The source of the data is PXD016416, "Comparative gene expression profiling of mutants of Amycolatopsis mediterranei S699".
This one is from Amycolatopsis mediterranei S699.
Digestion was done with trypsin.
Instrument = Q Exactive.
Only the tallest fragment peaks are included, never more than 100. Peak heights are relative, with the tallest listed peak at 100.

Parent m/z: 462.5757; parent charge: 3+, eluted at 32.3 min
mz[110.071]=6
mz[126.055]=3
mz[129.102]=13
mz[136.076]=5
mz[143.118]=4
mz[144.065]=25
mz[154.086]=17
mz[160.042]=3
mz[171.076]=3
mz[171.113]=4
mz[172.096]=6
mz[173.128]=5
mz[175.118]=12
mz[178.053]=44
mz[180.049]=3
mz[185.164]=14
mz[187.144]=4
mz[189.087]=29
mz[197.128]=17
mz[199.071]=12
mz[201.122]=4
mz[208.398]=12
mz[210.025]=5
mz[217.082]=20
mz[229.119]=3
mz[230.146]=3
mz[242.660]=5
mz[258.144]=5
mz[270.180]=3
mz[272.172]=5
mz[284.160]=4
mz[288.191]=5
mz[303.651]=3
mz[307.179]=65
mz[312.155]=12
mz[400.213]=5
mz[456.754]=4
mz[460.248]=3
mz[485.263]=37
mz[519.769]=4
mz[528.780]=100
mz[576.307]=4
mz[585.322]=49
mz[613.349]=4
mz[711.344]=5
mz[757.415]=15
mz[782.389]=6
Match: DTLSGLADGQRPR [very strong]
Modifications: none
Formula: C56H96N20O21
Monoisotopic mass: 1384.7059 Da
Precursor mass error: -0.4 ppm
Explained intensity: 63%
Backbone bonds with an ion: 8 of 12
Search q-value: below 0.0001
Protein match: carbonic anhydrase (RAM_11285, A0A9R0NUD6)
Position in protein: 539-551
Species: Amycolatopsis mediterranei
Precursor neutral mass: 1384.705 Da
What each peak is:
y10++ 528.780
y5++ 307.179
y11++ 585.322
y9++ 485.263
a2 189.087
b2 217.082
b3-H2O 312.155
b2-H2O 199.071
y1 175.118
y7-NH3 782.389
int. LSG 258.144
y6-NH3 711.344
y7++ 400.213
y2 272.172
int. LS-CO 173.128
int. GL-CO 143.118
int. LS 201.122
y8++ 456.754
y10-H2O++ 519.769
int. GL 171.113
y5 613.349